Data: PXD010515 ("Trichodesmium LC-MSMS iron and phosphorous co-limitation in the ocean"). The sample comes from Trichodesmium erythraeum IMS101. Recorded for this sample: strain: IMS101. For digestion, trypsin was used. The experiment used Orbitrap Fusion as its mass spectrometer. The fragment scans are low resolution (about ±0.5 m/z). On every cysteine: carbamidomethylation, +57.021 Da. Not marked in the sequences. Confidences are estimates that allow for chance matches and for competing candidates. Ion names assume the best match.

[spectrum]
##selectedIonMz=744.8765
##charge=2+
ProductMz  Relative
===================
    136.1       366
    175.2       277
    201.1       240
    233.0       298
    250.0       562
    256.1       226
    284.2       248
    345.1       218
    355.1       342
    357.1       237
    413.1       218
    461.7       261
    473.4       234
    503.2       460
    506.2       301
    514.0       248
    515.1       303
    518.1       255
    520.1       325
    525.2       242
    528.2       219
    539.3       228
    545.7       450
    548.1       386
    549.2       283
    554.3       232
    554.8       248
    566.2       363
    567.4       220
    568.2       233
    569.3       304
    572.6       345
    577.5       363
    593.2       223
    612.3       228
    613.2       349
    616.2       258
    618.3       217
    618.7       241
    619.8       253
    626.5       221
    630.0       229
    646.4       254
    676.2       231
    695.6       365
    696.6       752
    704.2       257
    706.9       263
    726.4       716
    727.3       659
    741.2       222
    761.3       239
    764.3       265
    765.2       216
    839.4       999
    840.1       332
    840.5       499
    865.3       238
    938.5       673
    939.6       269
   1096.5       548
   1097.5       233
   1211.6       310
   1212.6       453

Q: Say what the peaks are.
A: {"175.2": "y1 +R", "613.2": "y5", "726.4": "y6 +I", "839.4": "y7 +I", "938.5": "y8 +V", "520.1": "y9(2+) +T", "1096.5": "y10 +G", "1211.6": "y11 +D", "250.0": "a2", "136.1": "Y immonium", "939.6": "y8 isotope", "1097.5": "y10 isotope"}

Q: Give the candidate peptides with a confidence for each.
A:
1. NYDGTVIIVSHDR (near certain, 99%)

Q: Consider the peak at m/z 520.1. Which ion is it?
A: m/z 520.1 is labelled y9(2+), which refers to the last 9 residues (TVIIVSHDR), charge 2+.

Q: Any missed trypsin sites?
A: Count: 0.

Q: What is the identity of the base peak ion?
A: m/z 839.4 is labelled y7, which refers to the last 7 residues (IIVSHDR), charge 1+.

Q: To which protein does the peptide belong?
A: ABC transporter related (Tery_3394, Q10Z29), residues 488 to 500.